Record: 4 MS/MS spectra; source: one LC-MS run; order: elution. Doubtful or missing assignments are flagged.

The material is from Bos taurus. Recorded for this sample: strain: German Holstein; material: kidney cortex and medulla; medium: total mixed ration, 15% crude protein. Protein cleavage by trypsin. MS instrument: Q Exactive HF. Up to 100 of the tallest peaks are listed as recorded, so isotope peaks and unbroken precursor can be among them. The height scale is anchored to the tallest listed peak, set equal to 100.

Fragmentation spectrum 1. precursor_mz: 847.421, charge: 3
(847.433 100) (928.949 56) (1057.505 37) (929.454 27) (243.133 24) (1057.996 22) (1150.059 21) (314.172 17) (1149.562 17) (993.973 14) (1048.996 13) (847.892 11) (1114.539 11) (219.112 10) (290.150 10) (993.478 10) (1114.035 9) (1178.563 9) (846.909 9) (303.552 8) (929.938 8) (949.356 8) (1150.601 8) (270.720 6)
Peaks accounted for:
- y17++, 928.949
- y18++, 993.478
- y19++, 1057.505
- y20++, 1114.035
- y21++, 1149.562
- b2, 243.133
- b3, 314.172
- y19-NH3++, 1048.996
- y17++ isotope, 929.454
- y18++ isotope, 993.973
- y20++ isotope, 1114.539
- y21++ isotope, 1150.059
ID: LEAIQEPLAAEREEGEESLAAER, probability 60%

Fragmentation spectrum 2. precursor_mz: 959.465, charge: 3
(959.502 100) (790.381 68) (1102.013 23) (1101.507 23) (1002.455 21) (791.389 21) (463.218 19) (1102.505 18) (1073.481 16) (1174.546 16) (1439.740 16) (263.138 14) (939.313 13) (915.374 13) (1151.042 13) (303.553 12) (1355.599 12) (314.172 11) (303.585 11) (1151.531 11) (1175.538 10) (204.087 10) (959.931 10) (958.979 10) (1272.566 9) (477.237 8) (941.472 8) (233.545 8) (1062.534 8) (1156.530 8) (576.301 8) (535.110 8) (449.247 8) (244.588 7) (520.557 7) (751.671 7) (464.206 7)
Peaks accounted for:
- y8, 790.381
- y10, 1002.455
- y12, 1174.546
- y23++, 1101.507
- y24++, 1151.042
- b2, 263.138
- b4, 463.218
- b5, 576.301
- y12-H2O, 1156.530
- int(AEI), 314.172
- y8 isotope, 791.389
- y23++ isotope, 1102.013
ID: VYAEIVGYGLSGDAGHITAPDPGGEGAFR, probability 90%
Calculated monoisotopic mass: 2875.3777 Da

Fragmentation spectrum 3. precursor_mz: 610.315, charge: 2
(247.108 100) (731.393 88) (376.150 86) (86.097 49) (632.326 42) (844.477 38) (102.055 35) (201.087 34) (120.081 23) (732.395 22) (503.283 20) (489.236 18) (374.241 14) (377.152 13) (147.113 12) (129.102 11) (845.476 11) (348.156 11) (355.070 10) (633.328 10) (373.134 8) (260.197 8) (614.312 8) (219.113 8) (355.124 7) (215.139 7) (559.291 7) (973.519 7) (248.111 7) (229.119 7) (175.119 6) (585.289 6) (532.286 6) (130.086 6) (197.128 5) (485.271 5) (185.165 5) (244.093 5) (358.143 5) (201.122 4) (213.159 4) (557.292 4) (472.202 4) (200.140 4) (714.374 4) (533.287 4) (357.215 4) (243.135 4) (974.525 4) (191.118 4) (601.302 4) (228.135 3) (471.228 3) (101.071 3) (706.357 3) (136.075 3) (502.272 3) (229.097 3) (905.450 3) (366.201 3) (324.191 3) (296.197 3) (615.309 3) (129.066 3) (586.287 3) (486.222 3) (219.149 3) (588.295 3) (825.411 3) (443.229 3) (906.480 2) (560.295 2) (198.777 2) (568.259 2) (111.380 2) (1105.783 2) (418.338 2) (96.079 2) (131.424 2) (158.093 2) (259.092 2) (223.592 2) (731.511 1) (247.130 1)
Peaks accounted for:
- y1, 147.113
- y6, 731.393
- y6++, 366.201
- y7, 844.477
- y8, 973.519
- b2, 247.108
- b3, 376.150
- b4, 489.236
- y1-H2O, 129.102
- y1-NH3, 130.086
- y3-H2O, 357.215
- y6-NH3, 714.374
- b2-H2O, 229.097
- b3-H2O, 358.143
- b4-H2O, 471.228
- a2, 219.113
- a3, 348.156
- precursor-H2O++, 601.302
- int(VI-CO), 185.165
- int(EV-CO), 201.122
- int(VI), 213.159
- int(EL-CO), 215.139
- int(EV), 229.119
- int(EL), 243.135
- immonium L/I, 86.097
- immonium Q, 101.071
- immonium E, 102.055
- b2 isotope, 248.111
- b3 isotope, 377.152
- y6 isotope, 732.395
- y7 isotope, 845.476
- y8 isotope, 974.525
ID: VM[Oxidation]ELQEVIDK, probability 90%
Calculated monoisotopic mass: 1218.6166 Da

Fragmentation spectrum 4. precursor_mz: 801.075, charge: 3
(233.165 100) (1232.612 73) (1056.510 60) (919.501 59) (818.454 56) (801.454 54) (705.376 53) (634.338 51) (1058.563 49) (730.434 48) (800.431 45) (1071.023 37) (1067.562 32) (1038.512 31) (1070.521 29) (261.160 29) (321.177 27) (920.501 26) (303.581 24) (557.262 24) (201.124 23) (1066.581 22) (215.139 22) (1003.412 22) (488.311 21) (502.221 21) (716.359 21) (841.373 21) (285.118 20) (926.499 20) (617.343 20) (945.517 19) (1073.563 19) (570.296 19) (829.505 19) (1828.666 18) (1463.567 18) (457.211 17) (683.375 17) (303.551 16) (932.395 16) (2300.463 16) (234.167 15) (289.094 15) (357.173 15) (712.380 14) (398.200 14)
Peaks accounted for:
- y4, 488.311
- y5, 617.343
- y6, 730.434
- y7, 829.505
- y9, 1058.563
- y10, 1232.612
- b9, 1056.510
- b18++, 1070.521
- y8-H2O, 926.499
- b9-H2O, 1038.512
- int(LQD), 357.173
- b18++ isotope, 1071.023
ID: EKIEAELQDIC[Propionamide]NDVLELLDK, probability 90%
Calculated monoisotopic mass: 2400.2094 Da
Probable second peptide in the scan: LFPDKESM[Oxidation]LDAAFTLAAEISSK, charge 3, m/z 800.73; its peaks: b2 261.160, y3 321.177, y6 634.338, y7 705.376, y8 818.454, y9 919.501